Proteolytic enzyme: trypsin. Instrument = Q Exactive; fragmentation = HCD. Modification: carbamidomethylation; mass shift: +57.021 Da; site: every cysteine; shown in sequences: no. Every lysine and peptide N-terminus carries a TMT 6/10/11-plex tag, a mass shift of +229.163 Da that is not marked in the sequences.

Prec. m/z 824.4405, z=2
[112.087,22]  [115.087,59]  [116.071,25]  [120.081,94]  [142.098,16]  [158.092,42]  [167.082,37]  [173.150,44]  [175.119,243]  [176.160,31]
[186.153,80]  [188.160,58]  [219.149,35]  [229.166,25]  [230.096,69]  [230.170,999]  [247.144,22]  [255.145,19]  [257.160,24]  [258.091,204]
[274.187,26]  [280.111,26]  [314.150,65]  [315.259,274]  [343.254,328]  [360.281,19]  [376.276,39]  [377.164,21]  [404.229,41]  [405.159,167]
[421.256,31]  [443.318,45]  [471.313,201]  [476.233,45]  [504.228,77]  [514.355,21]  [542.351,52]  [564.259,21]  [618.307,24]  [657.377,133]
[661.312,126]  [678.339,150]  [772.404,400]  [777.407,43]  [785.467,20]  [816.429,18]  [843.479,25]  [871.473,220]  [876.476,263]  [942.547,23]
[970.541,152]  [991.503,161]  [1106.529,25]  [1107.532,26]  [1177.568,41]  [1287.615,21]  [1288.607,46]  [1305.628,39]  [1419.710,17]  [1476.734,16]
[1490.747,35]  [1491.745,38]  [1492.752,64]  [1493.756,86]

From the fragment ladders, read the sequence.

With a charge of 2+, the precursor at m/z 824.4405 amounts to 1646.866 Da as a neutral molecule.

y series read C-terminus first; origin at water plus a proton (19.018):
y1 175.119: +156.101 = R
y2 274.187: +99.068 = V
y3 421.256: +147.069 = F
y5 678.339: +257.083 = possibly C(+57.02) + P, or E + Q (order not shown)
y6 777.407: +99.068 = V
y7 876.476: +99.069 = V
y8 991.503: +115.027 = D
y9 1106.529: +115.026 = D
y10 1177.568: +71.039 = A
y11 1305.628: +128.060 = Q
MH+ minus the last y ion: 342.25 = L/I with the terminal +229.16

b ions: N-terminus first, starting mass one proton (1.007):
b1 343.254: +342.247 = L/I with the terminal +229.16
b2 471.313: +128.059 = Q
b3 542.351: +71.038 = A
b4 657.377: +115.026 = D
b5 772.404: +115.027 = D
b6 871.473: +99.069 = V
b7 970.541: +99.068 = V

From these steps alone: LQADDVV(257.083 Da)FVR. Each L may be isoleucine.

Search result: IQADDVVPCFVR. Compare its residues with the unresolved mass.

PC[+57.0215] accounts for the 257.083 gap (calc. 257.083).
Peptide mass: 1646.865 Da (calculated).

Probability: 99%
Interpreted peaks:
230.170 tag ion
772.404 b5
343.254 b1
315.259 a1
876.476 y7
175.119 y1
871.473 b6
258.091 PC internal
471.313 b2
405.159 PCF internal
991.503 y8
970.541 b7
678.339 y5
657.377 b4
661.312 y5-17
120.081 immonium F
504.228 VPCF internal
230.096 PC-28 internal
542.351 b3
1288.607 y11-17
443.318 a2
777.407 y6
158.092 y1-17
404.229 y3-17
1177.568 y10
1305.628 y11
219.149 FV-28 internal
421.256 y3
274.187 y2
1107.532 y9 13C
843.479 a6
1106.529 y9
257.160 y2-17
942.547 a7
112.087 immonium R-17
247.144 FV internal
514.355 a3
564.259 y4-17
1287.615 y11-18